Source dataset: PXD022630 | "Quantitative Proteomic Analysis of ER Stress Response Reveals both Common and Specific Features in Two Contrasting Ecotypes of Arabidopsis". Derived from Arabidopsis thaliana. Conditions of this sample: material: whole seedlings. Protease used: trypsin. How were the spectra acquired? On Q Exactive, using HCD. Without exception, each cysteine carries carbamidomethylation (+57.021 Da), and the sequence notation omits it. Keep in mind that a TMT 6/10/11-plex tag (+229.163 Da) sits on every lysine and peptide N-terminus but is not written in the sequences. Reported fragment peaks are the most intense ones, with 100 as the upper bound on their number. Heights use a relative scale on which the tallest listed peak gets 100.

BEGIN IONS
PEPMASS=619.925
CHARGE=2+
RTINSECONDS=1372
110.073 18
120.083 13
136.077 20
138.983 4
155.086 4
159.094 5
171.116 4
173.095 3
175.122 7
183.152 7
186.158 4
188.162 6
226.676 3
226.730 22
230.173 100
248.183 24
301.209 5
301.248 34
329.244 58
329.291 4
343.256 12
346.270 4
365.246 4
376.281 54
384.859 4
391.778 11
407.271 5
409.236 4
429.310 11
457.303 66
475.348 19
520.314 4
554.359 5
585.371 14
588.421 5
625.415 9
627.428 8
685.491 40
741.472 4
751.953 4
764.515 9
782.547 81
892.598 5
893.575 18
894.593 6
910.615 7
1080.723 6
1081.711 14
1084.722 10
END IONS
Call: VQPPLVK [very strong, 99%]
Modifications: only the fixed ones; Explained intensity: 67%; Bonds covered: 5 of 6; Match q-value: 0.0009; Order taken from the database: P4-L5
Assignments: 230.173 is whole tag; 301.248 is a1; 329.244 is b1; 343.256 is y4^2; 376.281 is y1; 391.778 is y5^2; 407.271 is internal PPLV; 429.310 is a2; 457.303 is b2; 475.348 is y2; 554.359 is b3; 685.491 is y4; 782.547 is y5; 893.575 is y6-17; 894.593 is y6-17 iso1; 910.615 is y6